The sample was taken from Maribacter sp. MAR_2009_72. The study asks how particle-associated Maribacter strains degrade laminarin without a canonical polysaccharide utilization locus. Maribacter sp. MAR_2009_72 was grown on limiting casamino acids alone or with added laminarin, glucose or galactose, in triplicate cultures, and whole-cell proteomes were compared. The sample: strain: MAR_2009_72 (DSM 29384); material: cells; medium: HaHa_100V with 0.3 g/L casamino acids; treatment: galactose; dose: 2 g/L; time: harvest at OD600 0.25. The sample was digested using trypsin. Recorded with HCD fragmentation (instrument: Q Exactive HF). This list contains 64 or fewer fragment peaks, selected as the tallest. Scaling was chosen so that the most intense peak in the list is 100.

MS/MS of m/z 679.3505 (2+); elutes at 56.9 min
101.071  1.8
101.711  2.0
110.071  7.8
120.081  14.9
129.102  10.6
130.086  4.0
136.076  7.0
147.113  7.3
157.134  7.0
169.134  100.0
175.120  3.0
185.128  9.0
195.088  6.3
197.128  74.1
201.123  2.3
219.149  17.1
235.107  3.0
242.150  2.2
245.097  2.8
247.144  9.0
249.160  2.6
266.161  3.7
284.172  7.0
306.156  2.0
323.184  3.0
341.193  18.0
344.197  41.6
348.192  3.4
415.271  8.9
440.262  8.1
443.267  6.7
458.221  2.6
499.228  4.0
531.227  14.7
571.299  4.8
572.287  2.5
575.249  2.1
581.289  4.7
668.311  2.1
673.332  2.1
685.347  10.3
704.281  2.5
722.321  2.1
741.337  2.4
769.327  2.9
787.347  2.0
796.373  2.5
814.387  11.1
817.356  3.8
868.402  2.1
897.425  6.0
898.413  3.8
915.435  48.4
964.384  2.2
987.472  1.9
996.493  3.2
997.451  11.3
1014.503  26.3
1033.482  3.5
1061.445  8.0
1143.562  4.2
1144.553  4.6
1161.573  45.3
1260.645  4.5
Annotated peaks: 147.11 (y1); 284.17 (y2); 341.19 (y3); 440.26 (y4); 571.30 (y5); 685.35 (y6); 814.39 (y7); 915.44 (y8); 458.22 (y8 2+); 1014.50 (y9); 1161.57 (y10); 581.29 (y10 2+); 1260.65 (y11); 197.13 (b2); 344.20 (b3); 443.27 (b4); 129.10 (y1-H2O); 130.09 (y1-NH3); 266.16 (y2-H2O); 323.18 (y3-H2O); 796.37 (y7-H2O); 897.43 (y8-H2O); 898.41 (y8-NH3); 996.49 (y9-H2O); 1143.56 (y10-H2O); 1144.55 (y10-NH3); 572.29 (y10-H2O 2+); 169.13 (a2); 415.27 (a4); 195.09 (int GH); 201.12 (int VT); 219.15 (int VF-CO); 247.14 (int VF); 348.19 (int FVT); 110.07 (imm H); 120.08 (imm F)
Candidate: PVFVTENMVGHK
Probability correct: 99%
Modified residues: none; Elemental formula: C61H96N16O17S; Precursor mass error: +0.3 ppm; Cleavages seen: 11 of 11; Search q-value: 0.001; Measured neutral mass: 1356.686 Da; Peptide ends: one end was not made by the enzyme